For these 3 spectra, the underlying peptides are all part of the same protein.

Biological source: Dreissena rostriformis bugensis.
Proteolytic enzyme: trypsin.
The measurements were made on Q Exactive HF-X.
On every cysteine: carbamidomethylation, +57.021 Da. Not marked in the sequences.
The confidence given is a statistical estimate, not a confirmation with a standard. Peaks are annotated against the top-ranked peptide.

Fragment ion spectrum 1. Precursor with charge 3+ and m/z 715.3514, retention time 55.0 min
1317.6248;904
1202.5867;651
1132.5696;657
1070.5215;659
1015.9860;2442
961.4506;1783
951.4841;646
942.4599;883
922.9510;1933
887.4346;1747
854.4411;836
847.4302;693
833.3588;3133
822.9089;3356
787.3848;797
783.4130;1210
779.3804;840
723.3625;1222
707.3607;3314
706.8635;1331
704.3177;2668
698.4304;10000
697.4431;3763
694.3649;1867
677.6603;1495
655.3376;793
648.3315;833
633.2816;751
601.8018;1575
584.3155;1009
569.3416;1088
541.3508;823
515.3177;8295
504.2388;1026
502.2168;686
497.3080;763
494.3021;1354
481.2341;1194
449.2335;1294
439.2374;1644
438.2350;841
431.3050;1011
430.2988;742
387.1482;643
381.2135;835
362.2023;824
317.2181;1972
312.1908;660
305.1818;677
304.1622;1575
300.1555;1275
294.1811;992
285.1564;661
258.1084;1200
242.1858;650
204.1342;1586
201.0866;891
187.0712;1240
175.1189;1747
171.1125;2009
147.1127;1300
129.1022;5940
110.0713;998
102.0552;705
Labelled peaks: y1 +R 175.1189 | y2 +E 304.1622 | y4 +AE 504.2388 | y5 +E 633.2816 | y6 +A 704.3177 | y7 +E 833.3588 | y8 +K 961.4506 | y8^2 481.2341 | y11 +AGI 1202.5867 | y11^2 601.8018 | y12 +D 1317.6248 | y13^2 +K 723.3625 | y14^2 +Q 787.3848 | y15^2 +A 822.9089 | y16^2 +E 887.4346 | y17^2 +A 922.9510 | y19^2 +GE 1015.9860 | y19^3 677.6603 | b2 +IG 171.1125 | b3 +E 300.1555 | b9 942.4599 | b11 +AG 1070.5215 | b17-H2O^2 847.4302 | internal-GEA 258.1084 | internal-GEAE 387.1482 | imm E 102.0552
Hits: {"IGEAEAQKDAGIKEAEAEER": 0.99}

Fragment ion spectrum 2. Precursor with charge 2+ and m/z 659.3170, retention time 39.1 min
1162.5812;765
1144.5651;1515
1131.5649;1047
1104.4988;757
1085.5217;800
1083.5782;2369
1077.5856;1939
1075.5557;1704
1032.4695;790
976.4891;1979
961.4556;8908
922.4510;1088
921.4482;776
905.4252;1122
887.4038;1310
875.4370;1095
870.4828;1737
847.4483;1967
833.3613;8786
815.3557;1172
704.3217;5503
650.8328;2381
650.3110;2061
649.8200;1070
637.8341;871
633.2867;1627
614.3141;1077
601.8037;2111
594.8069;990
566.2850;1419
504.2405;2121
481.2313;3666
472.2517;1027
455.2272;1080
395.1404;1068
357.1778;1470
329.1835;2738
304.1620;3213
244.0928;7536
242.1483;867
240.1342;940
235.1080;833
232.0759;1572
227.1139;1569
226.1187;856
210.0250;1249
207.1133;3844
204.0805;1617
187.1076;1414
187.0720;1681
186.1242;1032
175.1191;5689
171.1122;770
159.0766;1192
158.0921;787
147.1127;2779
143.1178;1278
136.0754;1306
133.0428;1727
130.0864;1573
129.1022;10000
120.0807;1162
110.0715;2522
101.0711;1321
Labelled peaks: y1 +R 175.1191 | y2 +E 304.1620 | y4 +AE 504.2405 | y5 +E 633.2867 | y6 +A 704.3217 | y7 +E 833.3613 | y8 +K 961.4556 | y8^2 481.2313 | y10 +GI 1131.5649 | y10^2 566.2850 | y11^2 +A 601.8037 | b2 +DA 187.0720 | b3 +G 244.0928 | b4 +I 357.1778 | b6 +KE 614.3141 | y1-NH3 158.0921 | y7-H2O 815.3557 | a2 159.0766 | a4 329.1835 | parent-H2O^2 650.3110 | internal-GI-CO 143.1178 | internal-GI 171.1122 | internal-AGI 242.1483
Hits: {"DAGIKEAEAEER": 0.99}

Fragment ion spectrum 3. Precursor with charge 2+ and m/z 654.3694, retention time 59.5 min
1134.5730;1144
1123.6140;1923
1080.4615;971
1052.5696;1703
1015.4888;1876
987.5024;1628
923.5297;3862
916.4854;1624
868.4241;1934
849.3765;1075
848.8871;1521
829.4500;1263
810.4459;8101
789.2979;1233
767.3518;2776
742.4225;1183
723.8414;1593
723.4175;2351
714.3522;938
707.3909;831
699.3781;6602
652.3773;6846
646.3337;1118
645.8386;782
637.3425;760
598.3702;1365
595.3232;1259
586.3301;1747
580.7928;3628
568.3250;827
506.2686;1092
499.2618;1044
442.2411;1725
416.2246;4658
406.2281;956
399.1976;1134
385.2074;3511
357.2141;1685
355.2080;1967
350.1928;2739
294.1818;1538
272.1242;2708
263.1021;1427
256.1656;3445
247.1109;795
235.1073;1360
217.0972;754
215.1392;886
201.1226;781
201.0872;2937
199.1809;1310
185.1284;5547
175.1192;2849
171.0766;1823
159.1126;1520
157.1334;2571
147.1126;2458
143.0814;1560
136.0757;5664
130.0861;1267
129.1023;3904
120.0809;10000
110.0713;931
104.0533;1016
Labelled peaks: y1 +K 147.1126 | y3 +HA 355.2080 | y4 +S 442.2411 | y6 +PL 652.3773 | y7 +A 723.4175 | y8 +S 810.4459 | y9 +I 923.5297 | y10 +E 1052.5696 | y11 +A 1123.6140 | b2 +IA 185.1284 | b3 +A 256.1656 | b4 +E 385.2074 | y1-H2O 129.1023 | y1-NH3 130.0861 | y2-NH3 201.1226 | a2 157.1334 | a4 357.2141 | internal-AAE 272.1242 | internal-PLSHA 506.2686 | imm H 110.0713
Hits: {"IAAEISAPLSHAK": 0.99}

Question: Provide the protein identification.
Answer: Band 7 domain-containing protein (DPMN_150656, A0A9D4FI36, Dreissena polymorpha).

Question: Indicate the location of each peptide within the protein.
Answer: IGEAEAQKDAGIKEAEAEER (179-198), DAGIKEAEAEER (187-198), IAAEISAPLSHAK (365-377).

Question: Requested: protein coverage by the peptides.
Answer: The peptides include 33 of the 428 residues of the protein (8%).